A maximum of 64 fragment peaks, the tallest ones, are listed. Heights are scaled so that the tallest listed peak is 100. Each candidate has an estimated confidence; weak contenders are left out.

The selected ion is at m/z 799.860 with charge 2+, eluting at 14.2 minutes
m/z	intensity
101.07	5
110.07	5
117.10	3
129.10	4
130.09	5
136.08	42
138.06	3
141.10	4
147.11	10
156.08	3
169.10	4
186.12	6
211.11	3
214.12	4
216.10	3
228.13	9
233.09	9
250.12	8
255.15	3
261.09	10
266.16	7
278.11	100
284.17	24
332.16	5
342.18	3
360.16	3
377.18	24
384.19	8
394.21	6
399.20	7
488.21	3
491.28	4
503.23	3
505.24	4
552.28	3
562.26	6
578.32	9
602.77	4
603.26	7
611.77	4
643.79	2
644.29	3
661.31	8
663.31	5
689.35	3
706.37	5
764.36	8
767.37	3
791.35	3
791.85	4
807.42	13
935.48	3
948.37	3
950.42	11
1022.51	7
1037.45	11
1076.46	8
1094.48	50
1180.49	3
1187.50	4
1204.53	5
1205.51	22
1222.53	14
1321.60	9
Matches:
1. YNVQGSGETTYDHK, probability 99%
Mods: none
Formula: C68H99N19O26
Backbone bonds with an ion: 11 of 13
Protein: Apolipoprotein B-100 (APOB, P04114)
Protein positions: 1402-1415
Taxon: Homo sapiens
Observed mass: 1597.705 Da
Fragment annotation:
imm Q	101.07
imm H	110.07
y1-H2O	129.10
y1-NH3	130.09
imm Y	136.08
y1	147.11
internal NV-CO	186.12
internal NV	214.12
internal VQ	228.13
a2	250.12
b2-NH3	261.09
y2-H2O	266.16
b2	278.11
y2	284.17
internal NVQ	342.18
b3-NH3	360.16
b3	377.18
y3	399.20
b4-NH3	488.21
b4	505.24
b5	562.26
y11-H2O^2	602.77
y11-NH3^2	603.26
y11^2	611.77
y12^2	661.31
y5	663.31
y6	764.36
parent-NH3^2	791.35
parent-NH3^2 iso1	791.85
y8	950.42
b10	1037.45
y10-H2O	1076.46
y10	1094.48
y11-H2O	1204.53
y11-NH3	1205.51
y11	1222.53
y12	1321.60

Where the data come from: Origin (species): Homo sapiens. Experimental condition: material: blood plasma. Fragmentation was carried out by HCD.